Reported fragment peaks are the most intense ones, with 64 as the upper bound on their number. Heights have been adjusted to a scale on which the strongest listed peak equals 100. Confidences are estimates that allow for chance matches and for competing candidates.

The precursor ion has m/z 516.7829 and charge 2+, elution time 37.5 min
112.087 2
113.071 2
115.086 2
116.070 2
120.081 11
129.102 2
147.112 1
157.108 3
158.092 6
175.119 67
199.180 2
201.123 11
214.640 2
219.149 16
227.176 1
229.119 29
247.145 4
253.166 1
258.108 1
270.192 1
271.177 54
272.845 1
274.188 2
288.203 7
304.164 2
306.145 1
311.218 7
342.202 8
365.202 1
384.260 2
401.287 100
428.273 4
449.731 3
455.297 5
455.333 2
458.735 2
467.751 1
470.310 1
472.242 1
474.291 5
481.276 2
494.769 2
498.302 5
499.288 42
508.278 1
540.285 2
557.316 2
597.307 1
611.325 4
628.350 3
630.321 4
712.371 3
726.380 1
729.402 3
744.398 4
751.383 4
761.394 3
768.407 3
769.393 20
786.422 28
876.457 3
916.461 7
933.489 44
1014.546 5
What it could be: {"VFGTAERPR": "secure"}
Intensity explained: 42% | Bond coverage: 8 of 8 | Observed mass: 1031.551 Da | Peptide ends: one end was not made by the enzyme | Order not shown by the fragments: none
Identified fragments:
* 112.087 = immonium R-NH3
* 120.081 = immonium F
* 157.108 = y(1)-H2O
* 158.092 = y(1)-NH3
* 175.119 = y(1)
* 219.149 = a(2)
* 247.145 = b(2)
* 304.164 = b(3)
* 306.145 = int(FGT)
* 365.202 = y(6)++
* 428.273 = y(3)
* 458.735 = y(8)-NH3++
* 540.285 = y(4)-NH3
* 557.316 = y(4)
* 611.325 = y(5)-NH3
* 628.350 = y(5)
* 712.371 = y(6)-NH3
* 729.402 = y(6)
* 761.394 = b(7)
* 768.407 = y(7)-H2O
* 769.393 = y(7)-NH3
* 786.422 = y(7)
* 916.461 = y(8)-NH3
* 933.489 = y(8)

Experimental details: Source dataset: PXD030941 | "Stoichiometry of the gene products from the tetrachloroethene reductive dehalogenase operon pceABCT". Protein cleavage by trypsin. Mass spectrometer: Orbitrap Exploris 480.